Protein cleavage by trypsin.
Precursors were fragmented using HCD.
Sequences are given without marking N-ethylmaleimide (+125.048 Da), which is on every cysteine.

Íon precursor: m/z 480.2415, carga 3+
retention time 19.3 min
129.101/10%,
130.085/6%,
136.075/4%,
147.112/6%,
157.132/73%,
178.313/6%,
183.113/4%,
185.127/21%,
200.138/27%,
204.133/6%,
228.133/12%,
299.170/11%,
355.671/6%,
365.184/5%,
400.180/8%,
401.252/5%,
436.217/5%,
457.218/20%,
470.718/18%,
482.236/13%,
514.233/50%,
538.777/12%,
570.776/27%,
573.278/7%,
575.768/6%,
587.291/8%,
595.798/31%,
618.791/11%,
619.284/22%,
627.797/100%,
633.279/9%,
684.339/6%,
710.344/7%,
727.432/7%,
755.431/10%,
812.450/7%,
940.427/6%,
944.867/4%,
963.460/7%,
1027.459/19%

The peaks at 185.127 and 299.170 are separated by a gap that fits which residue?
The difference is 114.043, which corresponds to asparagine (N), residue mass 114.043.

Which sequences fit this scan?
ALNLSTEHHAAM(+15.99)K
Confidence: 99%

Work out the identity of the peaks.
129.101 y1-H2O; 130.085 y1-NH3; 147.112 y1; 157.132 a2; 185.127 b2; 200.138 int. LN-CO; 228.133 int. LN; 299.170 b3; 355.671 y6++; 365.184 y3; 436.217 y4; 470.718 y8++; 482.236 y9-CH4SO++; 514.233 y9++; 538.777 y10-CH4SO++; 570.776 y10++; 573.278 y5; 595.798 y11-CH4SO++; 618.791 y11-H2O++; 619.284 y11-NH3++; 627.797 y11++; 684.339 y12++; 710.344 y6; 940.427 y8; 963.460 y9-CH4SO; 1027.459 y9

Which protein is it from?
RHTO0S11e06920g1_1 (RHTO0S_11e06920g, A0A061BDK9, Rhodotorula toruloides), residues 32 to 44; it is shared, with other genes numbering 1.

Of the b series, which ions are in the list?
b2 and b3.

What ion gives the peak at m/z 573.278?
m/z 573.278: y5, the last 5 residues (HAAMK), charge 1+.